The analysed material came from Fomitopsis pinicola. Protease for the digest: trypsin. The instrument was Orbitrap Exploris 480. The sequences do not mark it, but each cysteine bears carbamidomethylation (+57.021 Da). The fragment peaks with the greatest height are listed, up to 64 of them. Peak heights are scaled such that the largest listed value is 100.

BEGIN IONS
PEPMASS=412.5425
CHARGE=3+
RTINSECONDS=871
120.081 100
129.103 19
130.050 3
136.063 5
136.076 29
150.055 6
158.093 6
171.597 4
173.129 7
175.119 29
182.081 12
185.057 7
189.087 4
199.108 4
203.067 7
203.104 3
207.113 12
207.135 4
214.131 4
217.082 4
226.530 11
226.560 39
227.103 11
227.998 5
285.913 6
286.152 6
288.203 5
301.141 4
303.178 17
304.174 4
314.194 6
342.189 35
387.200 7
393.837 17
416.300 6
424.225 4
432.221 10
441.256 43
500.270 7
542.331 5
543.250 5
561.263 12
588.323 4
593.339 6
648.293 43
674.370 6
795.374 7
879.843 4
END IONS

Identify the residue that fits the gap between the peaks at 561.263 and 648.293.
Observed difference: 87.030. Matching residue: serine (S). Residue mass: 87.032.

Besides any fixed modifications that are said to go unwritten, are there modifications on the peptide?
Modifications to report: none.

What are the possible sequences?
- RGQVFSEEQR - very high

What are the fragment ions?
120.081,imm(F)
648.293,y5
441.256,b4
342.189,b3
175.119,y1
303.178,y2
561.263,y4
432.221,y3
158.093,y1-NH3
286.152,y2-NH3
314.194,a3
543.250,y4-H2O
217.082,SE internal
171.597,b3++
214.131,b2
588.323,b5
424.225,b4-NH3
189.087,SE-CO internal

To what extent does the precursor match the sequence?
The m/z should be 412.5424 in theory, so the error is +0.2 ppm.

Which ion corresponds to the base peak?
m/z: 120.081 | Ion: imm(F) | Description: the immonium ion of phenylalanine

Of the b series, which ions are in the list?
b2, b3, b4 and b5.

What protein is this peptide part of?
Elongation factor 2 (DAEQUDRAFT_15635, A0A165UIW9, Daedalea quercina), residues 751 to 760; number of other genes with the same peptide: 1.